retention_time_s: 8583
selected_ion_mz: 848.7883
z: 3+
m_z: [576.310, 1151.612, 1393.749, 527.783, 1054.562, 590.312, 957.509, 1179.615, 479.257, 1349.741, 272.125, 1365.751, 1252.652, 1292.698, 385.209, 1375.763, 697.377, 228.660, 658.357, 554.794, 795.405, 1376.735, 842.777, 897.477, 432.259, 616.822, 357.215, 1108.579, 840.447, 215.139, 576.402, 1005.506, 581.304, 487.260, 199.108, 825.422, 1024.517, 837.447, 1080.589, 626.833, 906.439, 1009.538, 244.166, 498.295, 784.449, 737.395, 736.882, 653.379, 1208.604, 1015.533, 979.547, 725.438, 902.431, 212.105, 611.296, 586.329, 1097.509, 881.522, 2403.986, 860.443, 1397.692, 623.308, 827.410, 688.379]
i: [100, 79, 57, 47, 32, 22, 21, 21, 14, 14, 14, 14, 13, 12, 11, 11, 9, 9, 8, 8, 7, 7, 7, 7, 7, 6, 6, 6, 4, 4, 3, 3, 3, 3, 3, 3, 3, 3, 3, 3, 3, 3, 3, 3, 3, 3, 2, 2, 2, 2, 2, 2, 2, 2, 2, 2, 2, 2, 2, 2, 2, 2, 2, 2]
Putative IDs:
- AAEILARDGPNALTPPPTTPEWVK 99%
Mods: none
Error: +1.8 ppm
Explained intensity: 84%
Cleavages seen: 14 of 23
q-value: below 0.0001
Source protein: Sodium/potassium-transporting ATPase subunit alpha-1 (Atp1a1, Q8VDN2)
Protein positions: 68-91
Species: Mus musculus
Observed mass: 2543.343 Da
Explained peaks: y10^2 576.310, y10 1151.612, b14 1393.749, y9^2 527.783, y9 1054.562, b12^2 590.312, y8 957.509, b12 1179.615, y8^2 479.257, b3 272.125, y12 1365.751, y11 1252.652, b13 1292.698, b4 385.209, b14^2 697.377, y5 658.357, b11^2 554.794, b14-NH3 1376.735, parent-H2O^3 842.777, b9 897.477, y3 432.259, a4 357.215, b11 1108.579, internal LT 215.139, b12-H2O^2 581.304, internal TP 199.108, y20^2 1080.589, y11^2 626.833, b5 498.295, b15-NH3^2 737.395, y19-NH3^2 1015.533, b7 725.438, internal PN 212.105, y7 860.443, internal PPTTPE 623.308, b14-H2O^2 688.379

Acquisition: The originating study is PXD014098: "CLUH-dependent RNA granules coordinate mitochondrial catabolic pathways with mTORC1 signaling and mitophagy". The sample comes from Mus musculus. The sample was digested using trypsin. Spectra were recorded on Q Exactive using HCD fragmentation.